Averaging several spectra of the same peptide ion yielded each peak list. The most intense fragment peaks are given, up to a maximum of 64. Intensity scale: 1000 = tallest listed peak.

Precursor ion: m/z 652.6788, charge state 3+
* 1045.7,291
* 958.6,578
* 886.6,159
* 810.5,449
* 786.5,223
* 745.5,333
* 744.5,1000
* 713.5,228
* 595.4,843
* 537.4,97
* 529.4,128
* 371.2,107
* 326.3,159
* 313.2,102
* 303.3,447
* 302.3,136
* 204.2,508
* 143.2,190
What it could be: {"HC[Carbamidomethyl]ILATNTSTIDLNVVGK": "90%"}
Formula: C83H142N24O28S
Calculated mass: 1955.0146 Da
Cleavages seen: 7 of 17
Peak labels: y2+ = 204.2, y3+ = 303.3, y7+ = 744.5, y9+ = 958.6, y10+ = 1045.7, b5+ = 595.4, b7+ = 810.5, y7+ isotope = 745.5

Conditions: The biological source of the sample is Zea mays. The data were collected using HCD fragmentation. The fragment scans are low resolution (about ±0.5 m/z).